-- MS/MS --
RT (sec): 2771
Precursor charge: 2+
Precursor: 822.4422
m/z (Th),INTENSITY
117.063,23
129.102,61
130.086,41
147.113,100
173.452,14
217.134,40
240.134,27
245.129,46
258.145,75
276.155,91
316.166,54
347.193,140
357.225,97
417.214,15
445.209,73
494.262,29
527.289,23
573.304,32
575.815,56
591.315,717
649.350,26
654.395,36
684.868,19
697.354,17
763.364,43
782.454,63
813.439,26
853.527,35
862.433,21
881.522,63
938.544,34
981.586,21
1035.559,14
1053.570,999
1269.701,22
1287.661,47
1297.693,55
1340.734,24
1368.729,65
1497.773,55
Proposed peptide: SLRPTVQVGDPFAEK 99%
Elemental formula: C73H118N20O23
Error: +1.2 ppm
Cleavages seen: 10 of 14
Neutral mass: 1642.870 Da
Ion assignments: y1 +K at 147.11; y2 +E at 276.16; y3 +A at 347.19; y4 +F at 494.26; y5 +P at 591.32; y7 +GD at 763.36; y8 +V at 862.43; y12 at 1287.66; b3 +SLR at 357.23; b6 +PTV at 654.40; b7 +Q at 782.45; b8 +V at 881.52; b9 +G at 938.54; b10 +D at 1053.57; b10^2 at 527.29; b11^2 +P at 575.82; b12 +F at 1297.69; b12^2 at 649.35; b13 +A at 1368.73; b13^2 at 684.87; b14 +E at 1497.77; y1-H2O at 129.10; y1-NH3 at 130.09; y2-H2O at 258.15; y5-H2O at 573.30; b10-H2O at 1035.56; a8 at 853.53; a12 at 1269.70; a13 at 1340.73; p-H2O^2 at 813.44; int PF-CO at 217.13; int PF at 245.13; int PFA at 316.17; int PFAE at 445.21

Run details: Species in the dataset: Sulfurospirillum multivorans and Sulfurospirillum cavolei NBRC 109482. Cells lysed by bead mill; crude extract run briefly into SDS gel, band excised, reduced, alkylated, trypsin digested, ZipTip desalted; nano-LC C18 90 min gradient, Orbitrap Fusion DDA with HCD. Recorded for this sample: material: cells; extract: crude extract, short SDS gel cleanup. Cleaved with trypsin. Spectra from Orbitrap Fusion, fragmentation method HCD.